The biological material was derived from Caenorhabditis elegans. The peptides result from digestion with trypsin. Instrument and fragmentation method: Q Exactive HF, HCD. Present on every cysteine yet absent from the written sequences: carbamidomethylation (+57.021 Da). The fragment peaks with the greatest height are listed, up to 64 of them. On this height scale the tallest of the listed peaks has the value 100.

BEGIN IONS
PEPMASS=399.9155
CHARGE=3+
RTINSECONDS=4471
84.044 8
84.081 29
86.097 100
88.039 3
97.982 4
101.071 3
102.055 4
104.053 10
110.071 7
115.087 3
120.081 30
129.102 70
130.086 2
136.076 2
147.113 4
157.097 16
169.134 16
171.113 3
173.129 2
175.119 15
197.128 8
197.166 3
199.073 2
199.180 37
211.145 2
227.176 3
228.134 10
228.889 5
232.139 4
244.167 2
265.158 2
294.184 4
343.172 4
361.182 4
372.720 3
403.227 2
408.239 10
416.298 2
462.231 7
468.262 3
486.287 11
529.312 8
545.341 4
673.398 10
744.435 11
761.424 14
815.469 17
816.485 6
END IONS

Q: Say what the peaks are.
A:
| m/z | ion |
|---|---|
| 175.119 | y(1) |
| 416.298 | y(3) |
| 545.341 | y(4) |
| 673.398 | y(5) |
| 744.435 | y(6) |
| 372.720 | y(6)^2+ |
| 815.469 | y(7) |
| 408.239 | y(7)^2+ |
| 486.287 | y(9)^2+ |
| 227.176 | b(2) |
| 199.180 | a(2) |
| 129.102 | GV-28 internal |
| 157.097 | GV internal |
| 171.113 | IG internal |
| 228.134 | GVA internal |
| 84.044 | Imm-E-18 |
| 84.081 | Imm-K-17 |
| 86.097 | Imm-L/I |
| 101.071 | Imm-Q |
| 102.055 | Imm-E |

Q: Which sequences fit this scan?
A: {"LIGVAAQEIKR": 0.99}

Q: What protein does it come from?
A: Succinate--CoA ligase [GDP-forming] subunit beta, mitochondrial (sucg-1, P53589), residues 201 to 211.

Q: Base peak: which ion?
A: The identity of the m/z 86.097 peak is Imm-L/I: the immonium ion of leucine or isoleucine.

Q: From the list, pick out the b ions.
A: b2.

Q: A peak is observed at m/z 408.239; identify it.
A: At m/z 408.239 the ion is y(7)^2+, which denotes the last 7 residues (AAQEIKR), charge 2+.